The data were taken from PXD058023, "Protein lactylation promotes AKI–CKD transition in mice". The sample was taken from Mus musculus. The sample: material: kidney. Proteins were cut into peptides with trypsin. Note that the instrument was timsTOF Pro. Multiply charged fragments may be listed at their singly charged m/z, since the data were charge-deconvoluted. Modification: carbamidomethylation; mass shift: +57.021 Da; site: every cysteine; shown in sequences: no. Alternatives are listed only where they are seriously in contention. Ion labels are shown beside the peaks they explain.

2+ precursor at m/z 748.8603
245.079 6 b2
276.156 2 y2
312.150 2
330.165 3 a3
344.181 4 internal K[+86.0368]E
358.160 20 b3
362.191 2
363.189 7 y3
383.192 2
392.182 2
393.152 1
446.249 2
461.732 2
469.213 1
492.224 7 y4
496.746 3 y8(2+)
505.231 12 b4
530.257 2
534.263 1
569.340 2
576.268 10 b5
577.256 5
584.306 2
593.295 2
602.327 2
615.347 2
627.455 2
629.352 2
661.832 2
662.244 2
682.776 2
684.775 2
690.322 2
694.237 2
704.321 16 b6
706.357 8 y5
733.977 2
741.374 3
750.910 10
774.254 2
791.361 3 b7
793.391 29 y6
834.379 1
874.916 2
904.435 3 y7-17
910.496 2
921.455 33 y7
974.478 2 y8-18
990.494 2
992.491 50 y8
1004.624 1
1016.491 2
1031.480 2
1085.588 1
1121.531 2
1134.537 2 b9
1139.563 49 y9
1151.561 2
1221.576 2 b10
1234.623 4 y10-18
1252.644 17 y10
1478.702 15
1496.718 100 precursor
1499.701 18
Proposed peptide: DEIFAQSK[+86.0368]ESEK [90%]
Formula: C64H101N15O26
Intensity explained: 78%
Bonds covered: 9 of 11
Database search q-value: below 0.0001
Protein: Myosin-10 (Myh10, Q61879)
Location: 1669-1680
Protein's organism: Mus musculus
Precursor neutral mass: 1495.706 Da
Residues whose order the peaks leave open: D1-E2, E11-K12